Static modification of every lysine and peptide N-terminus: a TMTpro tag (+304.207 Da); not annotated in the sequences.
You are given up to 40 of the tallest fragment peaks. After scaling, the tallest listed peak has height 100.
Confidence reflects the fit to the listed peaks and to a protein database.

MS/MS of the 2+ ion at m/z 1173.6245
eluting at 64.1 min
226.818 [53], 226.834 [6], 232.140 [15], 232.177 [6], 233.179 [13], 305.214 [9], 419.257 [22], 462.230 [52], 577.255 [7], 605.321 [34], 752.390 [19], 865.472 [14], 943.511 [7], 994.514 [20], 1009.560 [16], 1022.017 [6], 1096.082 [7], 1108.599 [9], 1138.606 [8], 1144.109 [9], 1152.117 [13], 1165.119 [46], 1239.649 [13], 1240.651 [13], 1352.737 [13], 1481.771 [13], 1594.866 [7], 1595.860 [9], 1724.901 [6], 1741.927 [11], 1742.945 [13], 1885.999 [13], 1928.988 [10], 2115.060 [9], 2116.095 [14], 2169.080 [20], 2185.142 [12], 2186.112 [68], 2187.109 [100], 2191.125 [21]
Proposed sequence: NGEFIEITEKDTEGR
Conf.: 99%
Not ruled out: -
Molecular formula: C89[13C]14H166N22[15N]4O35
Monoisotopic mass: 2345.2360 Da
Mass error: -0.7 ppm
Share of listed intensity explained: 48%
Precursor neutral mass: 2345.234 Da
Order not fixed by the main ion series: G2-E3, T12-E13, G14-R15
Ions assigned: 232.140 (y2); 305.214 (cleaved tag); 419.257 (b1); 462.230 (y4); 577.255 (y5); 605.321 (b3); 752.390 (b4); 865.472 (b5); 994.514 (b6); 1009.560 (y6); 1138.606 (y7); 1165.119 (parent-NH3²⁺); 1239.649 (y8); 1240.651 (y8 iso1); 1352.737 (y9); 1481.771 (y10); 1594.866 (y11); 1595.860 (y11 iso1); 1724.901 (y12-NH3); 1741.927 (y12); 1742.945 (y12 iso1)

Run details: Proteins were subjected to digestion with trypsin. Instrument | Orbitrap Fusion Lumos.